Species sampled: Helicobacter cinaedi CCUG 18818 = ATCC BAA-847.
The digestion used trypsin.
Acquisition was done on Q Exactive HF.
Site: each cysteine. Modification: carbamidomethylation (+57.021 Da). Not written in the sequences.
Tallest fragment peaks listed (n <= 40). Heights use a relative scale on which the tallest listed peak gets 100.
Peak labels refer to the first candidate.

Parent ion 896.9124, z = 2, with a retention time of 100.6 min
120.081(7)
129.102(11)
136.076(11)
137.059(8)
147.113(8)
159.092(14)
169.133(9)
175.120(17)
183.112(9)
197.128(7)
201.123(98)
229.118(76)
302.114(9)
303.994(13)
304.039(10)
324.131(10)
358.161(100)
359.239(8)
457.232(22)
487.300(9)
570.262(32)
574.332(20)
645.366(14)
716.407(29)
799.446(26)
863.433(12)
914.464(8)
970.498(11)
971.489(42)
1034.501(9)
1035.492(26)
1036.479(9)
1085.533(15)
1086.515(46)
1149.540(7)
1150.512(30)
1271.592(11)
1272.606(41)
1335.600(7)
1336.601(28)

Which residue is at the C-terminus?
R, arginine.

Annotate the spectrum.
175.120 y1
359.239 y3
487.300 y4
574.332 y5
645.366 y6
716.407 y7
863.433 y8
1035.492 y10
1150.512 y11
1336.601 y12
229.118 b2
358.161 b3
457.232 b4
799.446 y8-64
971.489 y10-64
1086.515 y11-64
1272.606 y12-64
201.123 a2
302.114 int(WD)
159.092 immonium W

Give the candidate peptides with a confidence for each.
1. DIEVWDGN[Deamidated]M[Oxidation]AASQALR: 0.98

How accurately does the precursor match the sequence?
The theoretical m/z is 896.9122, which gives an error of +0.3 ppm.

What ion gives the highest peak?
The signal at m/z 358.161 corresponds to b3, namely the first 3 residues (DIE), charge 1+.

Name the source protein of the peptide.
Pyruvate flavodoxin oxidoreductase subunit alpha (porA, A0AAI8MHN1), residues 9 to 24.

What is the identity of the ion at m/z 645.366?
The m/z 645.366 peak is y6, meaning the last 6 residues (ASQALR), charge 1+.